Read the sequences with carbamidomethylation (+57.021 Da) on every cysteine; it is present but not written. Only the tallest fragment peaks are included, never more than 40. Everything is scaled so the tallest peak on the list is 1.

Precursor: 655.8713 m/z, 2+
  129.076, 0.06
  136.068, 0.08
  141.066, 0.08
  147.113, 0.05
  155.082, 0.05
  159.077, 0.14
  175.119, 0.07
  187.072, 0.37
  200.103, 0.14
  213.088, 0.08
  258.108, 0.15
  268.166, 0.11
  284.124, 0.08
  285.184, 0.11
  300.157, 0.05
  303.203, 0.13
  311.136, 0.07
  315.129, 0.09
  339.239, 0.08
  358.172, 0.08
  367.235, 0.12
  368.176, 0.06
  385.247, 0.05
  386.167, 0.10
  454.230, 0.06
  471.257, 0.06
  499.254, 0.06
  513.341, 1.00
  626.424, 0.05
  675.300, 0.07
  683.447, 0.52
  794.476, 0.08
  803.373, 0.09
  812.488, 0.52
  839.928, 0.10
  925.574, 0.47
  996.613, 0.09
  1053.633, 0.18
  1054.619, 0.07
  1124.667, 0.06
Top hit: GEAGALEGIPLGVK [firm]
PTMs: none; Theoretical neutral mass: 1309.7242 Da; Error: +3.0 ppm; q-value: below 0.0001; From protein: Glutamyl-tRNA(Gln) amidotransferase subunit A (gatA, Q577Z3); Residues: 66-79; Observed mass: 1309.728 Da; Order taken from the database: G1-E2, P10-L11, G12-V13
Peak labels:
  129.076, 0.06 "?"
  136.068, 0.08 "?"
  141.066, 0.08 "?"
  147.113, 0.05 "y1"
  155.082, 0.05 "?"
  159.077, 0.14 "a2"
  175.119, 0.07 "?"
  187.072, 0.37 "b2"
  200.103, 0.14 "internal AGA"
  213.088, 0.08 "?"
  258.108, 0.15 "b3"
  268.166, 0.11 "internal GIP"
  284.124, 0.08 "?"
  285.184, 0.11 "?"
  300.157, 0.05 "internal LEG"
  303.203, 0.13 "y3"
  311.136, 0.07 "?"
  315.129, 0.09 "b4"
  339.239, 0.08 "?"
  358.172, 0.08 "a5"
  367.235, 0.12 "internal PLGV"
  368.176, 0.06 "?"
  385.247, 0.05 "?"
  386.167, 0.10 "b5"
  454.230, 0.06 "?"
  471.257, 0.06 "a6"
  499.254, 0.06 "b6"
  513.341, 1.00 "y5"
  626.424, 0.05 "y6"
  675.300, 0.07 "?"
  683.447, 0.52 "y7"
  794.476, 0.08 "y8-H2O"
  803.373, 0.09 "?"
  812.488, 0.52 "y8"
  839.928, 0.10 "?"
  925.574, 0.47 "y9"
  996.613, 0.09 "y10"
  1053.633, 0.18 "y11"
  1054.619, 0.07 "?"
  1124.667, 0.06 "y12"

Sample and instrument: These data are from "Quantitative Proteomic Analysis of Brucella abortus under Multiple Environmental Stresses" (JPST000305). The sample was prepared from Brucella abortus. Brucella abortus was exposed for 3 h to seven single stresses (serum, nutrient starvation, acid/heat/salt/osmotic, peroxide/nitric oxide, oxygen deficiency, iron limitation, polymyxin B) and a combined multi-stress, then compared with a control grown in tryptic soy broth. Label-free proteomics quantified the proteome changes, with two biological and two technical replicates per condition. Sample details: strain: 104-M; material: cells. Digested with trypsin. Note that the instrument was Q Exactive.